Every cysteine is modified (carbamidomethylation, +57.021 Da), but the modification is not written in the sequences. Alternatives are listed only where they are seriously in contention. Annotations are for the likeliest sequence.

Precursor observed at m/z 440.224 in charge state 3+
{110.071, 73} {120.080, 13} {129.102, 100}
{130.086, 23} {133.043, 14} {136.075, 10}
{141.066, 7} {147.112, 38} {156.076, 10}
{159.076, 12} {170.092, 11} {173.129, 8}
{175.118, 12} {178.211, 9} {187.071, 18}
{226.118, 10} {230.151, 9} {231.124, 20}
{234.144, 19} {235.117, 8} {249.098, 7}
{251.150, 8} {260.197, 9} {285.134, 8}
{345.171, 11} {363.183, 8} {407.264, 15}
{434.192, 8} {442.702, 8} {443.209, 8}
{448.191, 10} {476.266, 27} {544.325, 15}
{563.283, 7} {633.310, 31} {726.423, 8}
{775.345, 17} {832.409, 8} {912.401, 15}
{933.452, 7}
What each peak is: 110.071 Imm-H | 120.080 Imm-F | 129.102 y1-H2O | 130.086 y1-NH3 | 133.043 Imm-C(cam) | 147.112 y1 | 260.197 y2 | 407.264 y3 | 448.191 b8-NH3 2+ | 544.325 y4 | 775.345 b7 | 832.409 y6 | 912.401 b8 | 933.452 y7
Interpretation: KGEATCQHFLK
Certainty: 99%
PTMs: only the fixed ones
Theoretical neutral mass: 1317.6500 Da
Share of listed intensity explained: 54%
Bonds covered: 6 of 10
Neutral mass: 1317.650 Da

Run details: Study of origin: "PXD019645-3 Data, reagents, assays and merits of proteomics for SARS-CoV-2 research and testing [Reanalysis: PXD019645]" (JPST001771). Sample details: material: cells. Enzyme: trypsin. Instrument | Orbitrap Fusion Lumos.